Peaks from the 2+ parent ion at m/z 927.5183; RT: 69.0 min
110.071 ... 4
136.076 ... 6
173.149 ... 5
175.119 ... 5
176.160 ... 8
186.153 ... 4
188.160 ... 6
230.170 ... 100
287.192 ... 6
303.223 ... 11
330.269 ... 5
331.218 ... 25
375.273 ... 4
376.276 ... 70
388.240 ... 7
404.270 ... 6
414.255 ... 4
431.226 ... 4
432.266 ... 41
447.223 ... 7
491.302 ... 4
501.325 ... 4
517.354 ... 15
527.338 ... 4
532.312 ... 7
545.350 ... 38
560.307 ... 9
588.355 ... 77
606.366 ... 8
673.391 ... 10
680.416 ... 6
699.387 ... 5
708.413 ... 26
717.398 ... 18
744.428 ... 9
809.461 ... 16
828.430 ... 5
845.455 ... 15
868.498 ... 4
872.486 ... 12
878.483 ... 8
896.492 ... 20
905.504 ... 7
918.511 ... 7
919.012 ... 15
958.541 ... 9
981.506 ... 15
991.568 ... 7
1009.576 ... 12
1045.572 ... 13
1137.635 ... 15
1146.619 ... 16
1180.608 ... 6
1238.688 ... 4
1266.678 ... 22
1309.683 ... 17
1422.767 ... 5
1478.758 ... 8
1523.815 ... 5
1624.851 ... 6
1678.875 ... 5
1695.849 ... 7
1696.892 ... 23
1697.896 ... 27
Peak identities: {"y1": 376.28, "y2": 491.30, "y3": 588.36, "y4": 717.40, "y5": 845.46, "y6": 958.54, "y7": 1045.57, "y8": 1146.62, "y9": 1309.68, "y10": 1422.77, "y11": 1523.82, "b1": 331.22, "b2": 432.27, "b3": 545.35, "b4": 708.41, "b5": 809.46, "b6": 896.49, "b7": 1009.58, "b8": 1137.64, "b9": 1266.68, "b11": 1478.76, "y4-H2O": 699.39, "y5-NH3": 828.43, "b2-H2O": 414.26, "b3-H2O": 527.34, "b6-H2O": 878.48, "b7-H2O": 991.57, "a1": 303.22, "a2": 404.27, "a3": 517.35, "a4": 680.42, "a6": 868.50, "a9": 1238.69, "prec-H2O(2+)": 918.51, "prec-NH3(2+)": 919.01, "immonium Y": 136.08, "intact tag": 230.17}
Matches:
- [TMT6plex]-TTIYTSLQEPDK[TMT6plex]: 99%
Modified residues: a TMT 6/10/11-plex tag on the N-terminus and a TMT 6/10/11-plex tag on K12; Theoretical neutral mass: 1853.0188 Da; Bonds covered: 11 of 11; Protein's organism: Synechococcus elongatus; Neutral mass: 1853.022 Da; Residues whose order the peaks leave open: none

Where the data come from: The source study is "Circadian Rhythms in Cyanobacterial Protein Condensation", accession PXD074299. The sample was taken from Synechococcus elongatus PCC 7942 = FACHB-805. The digestion used trypsin. Recorded with HCD fragmentation (instrument: Orbitrap Fusion Lumos).